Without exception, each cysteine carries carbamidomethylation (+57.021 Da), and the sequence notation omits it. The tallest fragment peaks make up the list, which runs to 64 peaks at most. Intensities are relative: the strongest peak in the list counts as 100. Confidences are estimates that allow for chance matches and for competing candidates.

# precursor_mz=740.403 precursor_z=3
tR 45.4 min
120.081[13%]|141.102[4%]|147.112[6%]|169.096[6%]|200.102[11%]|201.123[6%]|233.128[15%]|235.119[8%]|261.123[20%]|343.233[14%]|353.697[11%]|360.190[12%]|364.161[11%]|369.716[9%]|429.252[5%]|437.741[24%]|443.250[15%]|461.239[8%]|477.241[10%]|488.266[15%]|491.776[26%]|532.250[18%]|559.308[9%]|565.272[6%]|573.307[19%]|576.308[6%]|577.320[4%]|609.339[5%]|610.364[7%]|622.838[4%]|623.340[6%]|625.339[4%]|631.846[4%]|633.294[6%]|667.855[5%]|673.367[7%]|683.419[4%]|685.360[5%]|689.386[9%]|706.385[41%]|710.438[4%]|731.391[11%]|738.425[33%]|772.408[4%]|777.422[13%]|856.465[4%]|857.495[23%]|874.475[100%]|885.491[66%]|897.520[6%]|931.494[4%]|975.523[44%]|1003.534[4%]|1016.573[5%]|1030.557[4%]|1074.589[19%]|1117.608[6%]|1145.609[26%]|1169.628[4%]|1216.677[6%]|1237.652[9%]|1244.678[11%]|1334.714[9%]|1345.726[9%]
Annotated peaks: imm(F) (120.081) | int(PA-CO) (141.102) | y1 (147.112) | int(PA) (169.096) | int(VT) (201.123) | int(PY-CO) (233.128) | int(PH) (235.119) | int(PY) (261.123) | y3 (343.233) | y6++ (353.697) | int(PYV) (360.190) | int(PHE) (364.161) | b7++ (369.716) | y8++ (437.741) | b8++ (443.250) | int(PYVT) (461.239) | y9++ (488.266) | b9++ (491.776) | int(PAPHE) (532.250) | b10++ (573.307) | y5 (609.339) | b6 (610.364) | b11++ (622.838) | b11++ iso1 (623.340) | y12++ (667.855) | b12++ (673.367) | y6 (706.385) | b7 (738.425) | y7 (777.422) | y8-H2O (856.465) | a8 (857.495) | y8 (874.475) | b8 (885.491) | y9 (975.523) | y10 (1074.589) | a10 (1117.608) | b10 (1145.609) | a11 (1216.677) | y11 (1237.652) | b11 (1244.678) | y12 (1334.714) | b12 (1345.726)
Rank 1: LGSRPVQFPYVTPAPHEPVK
Est. probability: 99%
Mods: none | Chemical formula: C104H159N27O27 | Monoisotopic mass: 2218.1899 Da | Cleavages seen: 12 of 19 | Stretches of unproven order: L1-V6, H16-E17, P18-V19

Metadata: The sample was taken from Homo sapiens. Precursors were fragmented using HCD.